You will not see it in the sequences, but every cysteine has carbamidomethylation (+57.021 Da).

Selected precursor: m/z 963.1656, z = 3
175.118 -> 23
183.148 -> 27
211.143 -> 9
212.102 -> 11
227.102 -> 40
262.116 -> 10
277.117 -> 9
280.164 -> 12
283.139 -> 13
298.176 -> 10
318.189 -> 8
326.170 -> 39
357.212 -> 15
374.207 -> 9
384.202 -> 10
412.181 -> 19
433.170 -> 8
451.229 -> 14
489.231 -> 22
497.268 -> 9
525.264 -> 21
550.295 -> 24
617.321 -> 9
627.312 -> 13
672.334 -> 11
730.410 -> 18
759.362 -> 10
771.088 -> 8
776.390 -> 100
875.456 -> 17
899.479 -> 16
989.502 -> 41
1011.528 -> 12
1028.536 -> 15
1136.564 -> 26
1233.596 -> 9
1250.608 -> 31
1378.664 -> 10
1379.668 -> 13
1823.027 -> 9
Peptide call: EKVPNAEIFPISALQNFNVPEVFER (fairly confident)
Mods: none
Chemical formula: C133H203N33O39
Error: -5.8 ppm
Matched intensity: 79%
Observed mass: 2886.475 Da
Order not fixed by the main ion series: E1-V3, P4-F9, P10-L14, P20-E21, F23-E24
Fragment matches:
175.118	y1
451.229	y3
550.295	y4
776.390	y6
875.456	y7
989.502	y8
1136.564	y9
1250.608	y10
1378.664	y11
357.212	b3
1028.536	b9
759.362	y6-NH3
1233.596	y10-NH3
183.148	internal-PI-CO
211.143	internal-PI
212.102	internal-PN
227.102	internal-PE
262.116	internal-NF
277.117	internal-FE
280.164	internal-PIS-H2O
283.139	internal-PNA
298.176	internal-PIS
326.170	internal-VPE
412.181	internal-PNAE
525.264	internal-PNAEI
672.334	internal-PNAEIF
1379.668	y11 isotope

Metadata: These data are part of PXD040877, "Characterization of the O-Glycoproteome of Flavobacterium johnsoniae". The sample comes from Flavobacterium johnsoniae UW101. Sample conditions: strain: UW101; material: soluble fraction; extract: SDS-PAGE gel bands, trypsin digest. Protease for the digest: trypsin. The mass spectrometer was Orbitrap Fusion Lumos.